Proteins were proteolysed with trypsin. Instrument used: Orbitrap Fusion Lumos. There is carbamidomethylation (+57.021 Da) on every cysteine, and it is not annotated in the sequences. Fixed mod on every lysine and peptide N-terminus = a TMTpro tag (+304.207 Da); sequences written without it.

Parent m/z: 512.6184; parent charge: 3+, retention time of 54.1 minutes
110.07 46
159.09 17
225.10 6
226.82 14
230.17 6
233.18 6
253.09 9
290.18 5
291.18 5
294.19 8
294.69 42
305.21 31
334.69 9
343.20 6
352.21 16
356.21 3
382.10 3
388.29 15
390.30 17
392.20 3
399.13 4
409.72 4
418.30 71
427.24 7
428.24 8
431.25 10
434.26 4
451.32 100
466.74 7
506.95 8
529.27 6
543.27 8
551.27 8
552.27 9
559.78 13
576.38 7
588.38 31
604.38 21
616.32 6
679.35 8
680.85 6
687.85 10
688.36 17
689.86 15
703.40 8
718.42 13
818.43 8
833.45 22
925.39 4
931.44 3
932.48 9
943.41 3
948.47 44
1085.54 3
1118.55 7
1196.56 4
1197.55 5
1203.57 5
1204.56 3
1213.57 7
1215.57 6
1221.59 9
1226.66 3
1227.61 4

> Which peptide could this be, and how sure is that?
1. LWNDDHK - 99%

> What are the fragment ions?
451.32	y1
418.30	b1
110.07	Imm-H
948.47	b5
294.69	y2++
588.38	y2
305.21	intact tag
833.45	b4
604.38	b2
390.30	a1
159.09	Imm-W
352.21	y3++
718.42	b3
559.78	y6++
932.48	y5
253.09	int DH
818.43	y4
506.95	prec-NH3+++
551.27	y6-NH3++
543.27	b6++
703.40	y3
576.38	a2
1118.55	y6
466.74	y5++
343.20	y3-H2O++
225.10	int DH-CO
409.72	y4++
1085.54	b6
931.44	b5-NH3